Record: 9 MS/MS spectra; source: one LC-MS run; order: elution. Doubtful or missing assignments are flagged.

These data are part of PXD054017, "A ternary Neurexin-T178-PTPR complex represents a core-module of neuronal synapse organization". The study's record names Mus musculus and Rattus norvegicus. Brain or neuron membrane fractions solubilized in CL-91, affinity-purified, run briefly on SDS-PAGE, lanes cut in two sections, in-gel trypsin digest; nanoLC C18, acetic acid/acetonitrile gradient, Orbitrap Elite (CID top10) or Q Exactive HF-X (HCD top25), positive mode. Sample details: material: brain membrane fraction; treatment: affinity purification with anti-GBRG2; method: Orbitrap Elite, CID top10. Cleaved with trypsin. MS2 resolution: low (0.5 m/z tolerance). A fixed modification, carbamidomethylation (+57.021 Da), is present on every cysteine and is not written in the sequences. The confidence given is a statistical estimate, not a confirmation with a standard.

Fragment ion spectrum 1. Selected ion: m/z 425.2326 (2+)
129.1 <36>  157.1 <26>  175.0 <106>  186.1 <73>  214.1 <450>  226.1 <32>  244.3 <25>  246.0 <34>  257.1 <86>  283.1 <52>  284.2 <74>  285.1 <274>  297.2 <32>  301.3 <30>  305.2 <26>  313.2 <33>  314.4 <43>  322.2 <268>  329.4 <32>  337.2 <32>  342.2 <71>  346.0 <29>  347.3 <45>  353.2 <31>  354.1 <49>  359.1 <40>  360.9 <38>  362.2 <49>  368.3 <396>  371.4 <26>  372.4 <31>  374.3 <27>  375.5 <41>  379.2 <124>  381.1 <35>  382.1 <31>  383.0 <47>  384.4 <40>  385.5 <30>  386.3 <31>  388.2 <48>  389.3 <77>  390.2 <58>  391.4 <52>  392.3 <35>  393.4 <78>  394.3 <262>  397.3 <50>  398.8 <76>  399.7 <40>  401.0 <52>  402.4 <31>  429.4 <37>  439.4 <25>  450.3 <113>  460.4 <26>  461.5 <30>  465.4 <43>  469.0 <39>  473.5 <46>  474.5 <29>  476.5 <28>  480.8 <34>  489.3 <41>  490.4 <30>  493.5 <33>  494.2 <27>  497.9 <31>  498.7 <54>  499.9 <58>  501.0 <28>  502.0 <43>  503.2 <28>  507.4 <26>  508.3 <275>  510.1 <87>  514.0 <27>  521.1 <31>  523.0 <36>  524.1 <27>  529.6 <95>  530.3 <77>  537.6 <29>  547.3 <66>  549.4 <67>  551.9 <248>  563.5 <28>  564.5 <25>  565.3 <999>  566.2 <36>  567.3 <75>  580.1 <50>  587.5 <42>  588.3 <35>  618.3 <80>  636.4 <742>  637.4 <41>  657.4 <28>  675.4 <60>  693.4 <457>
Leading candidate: none found

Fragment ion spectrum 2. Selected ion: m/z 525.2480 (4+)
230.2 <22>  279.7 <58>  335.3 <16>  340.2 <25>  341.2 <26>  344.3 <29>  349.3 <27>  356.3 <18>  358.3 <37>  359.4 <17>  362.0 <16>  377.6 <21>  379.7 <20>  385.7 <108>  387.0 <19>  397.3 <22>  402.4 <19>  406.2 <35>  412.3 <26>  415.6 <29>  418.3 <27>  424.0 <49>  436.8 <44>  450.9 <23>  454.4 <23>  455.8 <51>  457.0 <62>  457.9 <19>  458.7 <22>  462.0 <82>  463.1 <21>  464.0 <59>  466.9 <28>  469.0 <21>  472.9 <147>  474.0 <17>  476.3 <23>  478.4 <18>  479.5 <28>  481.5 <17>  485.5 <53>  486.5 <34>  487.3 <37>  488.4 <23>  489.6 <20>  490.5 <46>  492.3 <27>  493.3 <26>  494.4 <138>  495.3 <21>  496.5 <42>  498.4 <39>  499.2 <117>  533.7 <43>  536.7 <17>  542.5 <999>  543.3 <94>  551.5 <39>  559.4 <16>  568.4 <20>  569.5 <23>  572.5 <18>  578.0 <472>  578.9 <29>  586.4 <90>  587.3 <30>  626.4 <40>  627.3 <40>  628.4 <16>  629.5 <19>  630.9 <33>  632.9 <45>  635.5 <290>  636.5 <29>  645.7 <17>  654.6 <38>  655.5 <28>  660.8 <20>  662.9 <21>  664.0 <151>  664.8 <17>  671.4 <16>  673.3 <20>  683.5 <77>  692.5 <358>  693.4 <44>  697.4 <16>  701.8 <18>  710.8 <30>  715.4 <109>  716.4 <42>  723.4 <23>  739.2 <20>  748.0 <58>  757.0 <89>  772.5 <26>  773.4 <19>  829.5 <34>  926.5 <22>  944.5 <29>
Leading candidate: ELQAEPASSIQATGEGCGHR [very low]
What each peak is:
472.9	y9^2
578.0	b11^2
586.4	y5
587.3	y5 M+1
664.0	b13^2
692.5	b14^2
715.4	y6
716.4	y6 M+1
757.0	b15^2
944.5	y9

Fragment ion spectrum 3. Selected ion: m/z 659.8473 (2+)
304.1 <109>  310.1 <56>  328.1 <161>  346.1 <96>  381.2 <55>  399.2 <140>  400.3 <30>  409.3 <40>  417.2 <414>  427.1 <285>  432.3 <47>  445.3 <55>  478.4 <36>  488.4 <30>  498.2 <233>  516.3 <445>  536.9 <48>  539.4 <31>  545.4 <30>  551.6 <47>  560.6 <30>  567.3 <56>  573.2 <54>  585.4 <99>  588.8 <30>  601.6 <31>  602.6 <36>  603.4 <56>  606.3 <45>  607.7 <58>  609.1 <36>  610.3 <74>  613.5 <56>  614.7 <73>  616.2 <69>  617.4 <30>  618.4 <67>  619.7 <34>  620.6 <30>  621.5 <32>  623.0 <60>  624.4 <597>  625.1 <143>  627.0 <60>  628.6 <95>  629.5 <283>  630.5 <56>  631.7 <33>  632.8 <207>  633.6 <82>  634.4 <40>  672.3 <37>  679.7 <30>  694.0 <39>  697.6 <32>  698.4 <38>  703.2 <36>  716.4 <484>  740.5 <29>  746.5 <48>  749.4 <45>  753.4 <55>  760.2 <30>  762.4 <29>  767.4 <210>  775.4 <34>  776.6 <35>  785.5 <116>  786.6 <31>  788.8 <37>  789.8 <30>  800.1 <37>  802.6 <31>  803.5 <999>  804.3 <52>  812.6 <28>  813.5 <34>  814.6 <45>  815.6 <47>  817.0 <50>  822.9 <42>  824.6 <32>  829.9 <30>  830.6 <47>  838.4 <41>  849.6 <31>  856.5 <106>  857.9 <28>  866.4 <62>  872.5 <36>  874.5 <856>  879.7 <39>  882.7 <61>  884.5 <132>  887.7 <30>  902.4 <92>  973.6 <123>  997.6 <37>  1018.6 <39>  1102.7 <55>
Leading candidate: no confident match

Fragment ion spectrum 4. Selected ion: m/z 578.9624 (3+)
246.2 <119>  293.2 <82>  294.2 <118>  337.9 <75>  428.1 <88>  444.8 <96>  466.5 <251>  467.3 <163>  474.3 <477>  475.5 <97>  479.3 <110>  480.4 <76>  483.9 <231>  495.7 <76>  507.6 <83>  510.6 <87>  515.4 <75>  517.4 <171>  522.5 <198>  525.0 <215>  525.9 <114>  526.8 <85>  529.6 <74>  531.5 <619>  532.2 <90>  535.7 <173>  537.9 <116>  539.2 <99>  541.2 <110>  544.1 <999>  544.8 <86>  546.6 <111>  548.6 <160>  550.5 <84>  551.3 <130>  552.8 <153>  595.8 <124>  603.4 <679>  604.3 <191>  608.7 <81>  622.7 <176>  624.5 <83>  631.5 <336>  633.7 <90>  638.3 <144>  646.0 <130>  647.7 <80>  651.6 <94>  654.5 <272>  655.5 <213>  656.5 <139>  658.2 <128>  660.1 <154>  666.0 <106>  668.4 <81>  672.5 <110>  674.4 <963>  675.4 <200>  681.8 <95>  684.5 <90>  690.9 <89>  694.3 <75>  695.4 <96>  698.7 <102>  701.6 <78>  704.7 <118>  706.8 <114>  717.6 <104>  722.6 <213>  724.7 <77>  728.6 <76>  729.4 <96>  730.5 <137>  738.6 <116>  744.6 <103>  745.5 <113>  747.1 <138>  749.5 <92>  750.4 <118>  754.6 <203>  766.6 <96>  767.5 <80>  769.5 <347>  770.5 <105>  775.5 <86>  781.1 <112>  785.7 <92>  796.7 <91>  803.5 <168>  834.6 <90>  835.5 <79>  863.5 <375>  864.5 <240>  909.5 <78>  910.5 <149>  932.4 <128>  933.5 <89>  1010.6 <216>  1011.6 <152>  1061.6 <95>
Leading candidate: unassigned

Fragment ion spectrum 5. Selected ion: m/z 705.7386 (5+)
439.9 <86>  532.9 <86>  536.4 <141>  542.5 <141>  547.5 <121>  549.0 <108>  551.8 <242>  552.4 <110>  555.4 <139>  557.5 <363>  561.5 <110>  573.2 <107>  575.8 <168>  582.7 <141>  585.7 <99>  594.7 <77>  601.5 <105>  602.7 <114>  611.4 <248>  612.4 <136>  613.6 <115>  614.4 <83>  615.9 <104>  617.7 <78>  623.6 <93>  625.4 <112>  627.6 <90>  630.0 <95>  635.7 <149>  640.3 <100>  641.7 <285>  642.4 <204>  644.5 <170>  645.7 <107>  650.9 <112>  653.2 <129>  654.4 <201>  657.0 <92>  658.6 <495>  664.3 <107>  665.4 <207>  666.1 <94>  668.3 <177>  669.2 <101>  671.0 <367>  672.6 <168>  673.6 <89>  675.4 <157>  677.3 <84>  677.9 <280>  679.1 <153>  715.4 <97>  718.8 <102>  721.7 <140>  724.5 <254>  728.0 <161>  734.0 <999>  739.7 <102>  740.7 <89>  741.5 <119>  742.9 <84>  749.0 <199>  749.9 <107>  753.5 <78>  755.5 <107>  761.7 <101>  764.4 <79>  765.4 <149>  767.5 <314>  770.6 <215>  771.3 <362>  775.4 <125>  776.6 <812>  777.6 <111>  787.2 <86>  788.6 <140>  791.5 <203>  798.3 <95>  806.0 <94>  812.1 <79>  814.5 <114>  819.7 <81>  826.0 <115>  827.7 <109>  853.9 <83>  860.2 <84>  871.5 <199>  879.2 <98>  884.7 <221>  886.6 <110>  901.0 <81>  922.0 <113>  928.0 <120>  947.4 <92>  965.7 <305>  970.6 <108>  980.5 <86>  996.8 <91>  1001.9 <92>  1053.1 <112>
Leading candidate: no peptide assigned

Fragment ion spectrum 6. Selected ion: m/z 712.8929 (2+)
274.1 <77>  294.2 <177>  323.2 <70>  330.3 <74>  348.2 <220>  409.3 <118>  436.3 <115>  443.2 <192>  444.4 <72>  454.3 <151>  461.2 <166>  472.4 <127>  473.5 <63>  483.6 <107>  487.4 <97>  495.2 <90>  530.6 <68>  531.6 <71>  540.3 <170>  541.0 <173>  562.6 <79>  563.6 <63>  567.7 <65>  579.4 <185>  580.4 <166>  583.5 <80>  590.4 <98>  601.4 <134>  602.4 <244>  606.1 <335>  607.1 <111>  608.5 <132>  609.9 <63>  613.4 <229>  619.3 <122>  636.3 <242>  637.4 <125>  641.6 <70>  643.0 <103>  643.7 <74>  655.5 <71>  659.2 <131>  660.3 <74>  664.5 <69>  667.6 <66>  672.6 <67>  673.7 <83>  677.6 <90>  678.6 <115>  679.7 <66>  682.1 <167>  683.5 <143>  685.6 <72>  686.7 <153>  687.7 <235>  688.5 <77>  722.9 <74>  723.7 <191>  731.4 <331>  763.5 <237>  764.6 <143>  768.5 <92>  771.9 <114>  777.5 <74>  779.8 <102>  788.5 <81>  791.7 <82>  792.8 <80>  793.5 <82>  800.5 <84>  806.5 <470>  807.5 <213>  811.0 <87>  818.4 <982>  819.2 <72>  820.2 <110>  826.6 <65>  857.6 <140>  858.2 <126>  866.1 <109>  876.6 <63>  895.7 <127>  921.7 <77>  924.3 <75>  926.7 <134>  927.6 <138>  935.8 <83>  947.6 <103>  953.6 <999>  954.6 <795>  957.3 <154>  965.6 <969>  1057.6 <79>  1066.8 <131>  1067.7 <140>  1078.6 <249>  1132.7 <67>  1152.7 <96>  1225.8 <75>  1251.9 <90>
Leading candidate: LGSTIFVANLDFK [fairly high]
Precursor mass error: +0.1 ppm
Intensity explained: 19%
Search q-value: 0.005
What each peak is:
294.2	y2
409.3	y3
454.3	b5-H2O
472.4	b5
601.4	b6-H2O
636.3	y5
637.4	y5 M+1
788.5	y7-H2O
806.5	y7
807.5	y7 M+1
953.6	y8
1066.8	y9

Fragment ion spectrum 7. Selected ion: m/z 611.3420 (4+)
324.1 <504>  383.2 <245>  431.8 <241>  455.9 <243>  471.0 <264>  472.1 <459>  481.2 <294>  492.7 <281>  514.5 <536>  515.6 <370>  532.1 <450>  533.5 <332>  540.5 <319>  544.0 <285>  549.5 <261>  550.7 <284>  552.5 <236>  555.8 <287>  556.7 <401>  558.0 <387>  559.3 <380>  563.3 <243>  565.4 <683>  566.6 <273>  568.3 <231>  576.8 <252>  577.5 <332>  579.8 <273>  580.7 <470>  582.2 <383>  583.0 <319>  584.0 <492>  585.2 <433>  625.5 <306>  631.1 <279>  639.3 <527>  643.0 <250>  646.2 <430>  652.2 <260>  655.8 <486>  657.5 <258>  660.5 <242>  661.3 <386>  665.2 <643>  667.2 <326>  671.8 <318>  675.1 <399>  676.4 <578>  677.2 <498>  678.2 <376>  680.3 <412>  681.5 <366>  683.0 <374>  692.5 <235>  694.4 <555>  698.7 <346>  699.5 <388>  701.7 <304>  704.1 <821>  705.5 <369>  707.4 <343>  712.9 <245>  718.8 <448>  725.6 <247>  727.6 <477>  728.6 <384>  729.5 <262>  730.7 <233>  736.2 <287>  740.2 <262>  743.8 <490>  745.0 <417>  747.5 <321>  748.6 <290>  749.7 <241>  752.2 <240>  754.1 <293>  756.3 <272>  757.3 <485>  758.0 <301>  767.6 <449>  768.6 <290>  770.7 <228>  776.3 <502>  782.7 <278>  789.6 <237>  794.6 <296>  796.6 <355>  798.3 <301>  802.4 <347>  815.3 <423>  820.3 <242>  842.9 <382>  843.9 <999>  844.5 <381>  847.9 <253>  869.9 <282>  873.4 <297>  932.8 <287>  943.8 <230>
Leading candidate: unknown

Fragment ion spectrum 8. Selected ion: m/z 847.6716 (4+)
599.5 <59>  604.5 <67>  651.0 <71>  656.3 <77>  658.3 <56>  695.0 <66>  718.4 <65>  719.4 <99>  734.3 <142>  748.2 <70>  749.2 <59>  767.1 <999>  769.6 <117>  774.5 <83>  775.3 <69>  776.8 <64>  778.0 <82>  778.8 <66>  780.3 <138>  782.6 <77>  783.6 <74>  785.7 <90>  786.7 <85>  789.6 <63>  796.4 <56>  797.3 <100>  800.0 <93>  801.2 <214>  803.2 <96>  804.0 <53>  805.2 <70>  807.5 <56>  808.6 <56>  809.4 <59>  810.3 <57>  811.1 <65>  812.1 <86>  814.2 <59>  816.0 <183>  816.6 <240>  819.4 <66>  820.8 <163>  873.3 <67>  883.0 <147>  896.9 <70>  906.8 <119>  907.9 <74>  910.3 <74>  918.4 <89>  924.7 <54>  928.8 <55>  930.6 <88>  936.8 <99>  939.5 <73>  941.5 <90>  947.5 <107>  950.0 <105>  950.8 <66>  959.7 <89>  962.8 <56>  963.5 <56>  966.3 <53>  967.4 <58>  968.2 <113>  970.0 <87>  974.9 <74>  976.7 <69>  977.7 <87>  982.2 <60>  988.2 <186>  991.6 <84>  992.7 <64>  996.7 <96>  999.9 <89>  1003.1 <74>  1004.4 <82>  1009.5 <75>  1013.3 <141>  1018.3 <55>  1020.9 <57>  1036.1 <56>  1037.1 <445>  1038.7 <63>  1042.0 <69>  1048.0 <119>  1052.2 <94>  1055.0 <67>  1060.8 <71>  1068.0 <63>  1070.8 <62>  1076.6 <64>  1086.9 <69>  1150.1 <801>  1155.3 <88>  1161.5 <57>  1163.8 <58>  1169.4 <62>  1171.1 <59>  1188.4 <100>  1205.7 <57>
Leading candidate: no confident match

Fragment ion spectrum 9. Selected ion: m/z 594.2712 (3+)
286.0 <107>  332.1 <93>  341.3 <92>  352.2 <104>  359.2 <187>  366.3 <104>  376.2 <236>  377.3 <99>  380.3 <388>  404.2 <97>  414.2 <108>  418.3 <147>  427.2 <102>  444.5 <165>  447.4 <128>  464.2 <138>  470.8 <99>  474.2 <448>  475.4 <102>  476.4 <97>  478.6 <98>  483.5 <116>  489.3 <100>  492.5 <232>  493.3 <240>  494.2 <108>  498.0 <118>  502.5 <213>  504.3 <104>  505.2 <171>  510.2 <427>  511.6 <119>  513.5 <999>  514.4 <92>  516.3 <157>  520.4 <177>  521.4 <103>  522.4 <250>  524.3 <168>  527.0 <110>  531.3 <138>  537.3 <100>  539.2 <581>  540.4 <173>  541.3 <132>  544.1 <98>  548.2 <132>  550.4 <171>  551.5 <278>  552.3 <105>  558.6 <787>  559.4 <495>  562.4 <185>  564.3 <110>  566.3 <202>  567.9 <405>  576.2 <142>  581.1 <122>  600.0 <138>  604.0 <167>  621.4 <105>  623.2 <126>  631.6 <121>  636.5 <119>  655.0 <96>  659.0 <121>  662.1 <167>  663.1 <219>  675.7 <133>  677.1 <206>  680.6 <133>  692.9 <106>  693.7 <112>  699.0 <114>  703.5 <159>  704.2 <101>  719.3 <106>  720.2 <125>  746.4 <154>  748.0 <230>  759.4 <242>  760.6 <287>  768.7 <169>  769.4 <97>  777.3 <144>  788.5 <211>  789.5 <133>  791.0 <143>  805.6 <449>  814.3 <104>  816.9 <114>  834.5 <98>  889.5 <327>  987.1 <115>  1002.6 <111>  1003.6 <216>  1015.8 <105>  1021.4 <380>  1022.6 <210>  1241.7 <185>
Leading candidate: LISWYDNEYGYSNR via the M+1 peak [medium]
What each peak is:
376.2	y3
380.3	y6^2
539.2	y4
540.4	y4 M+1
621.4	b10^2
746.4	b12^2
759.4	y6
777.3	y12^2
1021.4	b8
1022.6	b8 M+1